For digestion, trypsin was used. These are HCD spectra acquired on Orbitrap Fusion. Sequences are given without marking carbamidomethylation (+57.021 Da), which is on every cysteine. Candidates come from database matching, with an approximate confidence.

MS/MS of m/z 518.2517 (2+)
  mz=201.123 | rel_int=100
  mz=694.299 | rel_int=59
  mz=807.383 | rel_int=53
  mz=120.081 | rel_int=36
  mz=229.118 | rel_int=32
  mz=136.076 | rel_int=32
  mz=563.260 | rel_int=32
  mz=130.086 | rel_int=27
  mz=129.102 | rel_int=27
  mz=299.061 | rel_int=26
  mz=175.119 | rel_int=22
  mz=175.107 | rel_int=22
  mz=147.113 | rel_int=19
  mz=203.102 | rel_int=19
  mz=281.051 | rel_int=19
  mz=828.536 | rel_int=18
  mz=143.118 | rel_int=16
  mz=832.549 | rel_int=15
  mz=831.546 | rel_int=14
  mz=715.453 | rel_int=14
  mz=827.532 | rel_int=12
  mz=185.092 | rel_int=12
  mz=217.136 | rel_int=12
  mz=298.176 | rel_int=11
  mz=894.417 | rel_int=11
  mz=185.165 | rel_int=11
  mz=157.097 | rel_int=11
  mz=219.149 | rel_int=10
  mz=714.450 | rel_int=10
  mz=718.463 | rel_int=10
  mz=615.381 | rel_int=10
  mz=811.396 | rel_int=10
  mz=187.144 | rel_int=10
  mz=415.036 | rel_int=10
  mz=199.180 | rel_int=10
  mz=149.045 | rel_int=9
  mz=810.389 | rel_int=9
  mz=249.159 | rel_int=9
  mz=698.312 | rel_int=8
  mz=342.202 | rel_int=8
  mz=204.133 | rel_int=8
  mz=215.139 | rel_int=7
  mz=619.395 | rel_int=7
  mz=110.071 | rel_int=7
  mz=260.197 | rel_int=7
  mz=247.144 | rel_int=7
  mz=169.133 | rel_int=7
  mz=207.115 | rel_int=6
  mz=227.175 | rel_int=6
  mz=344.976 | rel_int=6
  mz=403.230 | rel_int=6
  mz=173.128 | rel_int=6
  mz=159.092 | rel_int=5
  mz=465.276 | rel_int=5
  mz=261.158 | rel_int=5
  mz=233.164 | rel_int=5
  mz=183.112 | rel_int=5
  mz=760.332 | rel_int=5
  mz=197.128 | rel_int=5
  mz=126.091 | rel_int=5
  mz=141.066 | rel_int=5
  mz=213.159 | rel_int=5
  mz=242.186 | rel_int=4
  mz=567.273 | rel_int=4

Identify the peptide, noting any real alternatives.
1. DIIMCLDR, 0.95

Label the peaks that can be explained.
175.119	y(1)
201.123	a(2)
229.118	b(2)
342.202	b(3)
403.230	y(3)
563.260	y(4)
694.299	y(5)
807.383	y(6)

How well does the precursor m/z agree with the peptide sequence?
Error in ppm: 0.0 (calculated m/z 518.2517).

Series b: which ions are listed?
b2 and b3.

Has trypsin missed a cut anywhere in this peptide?
No site was missed.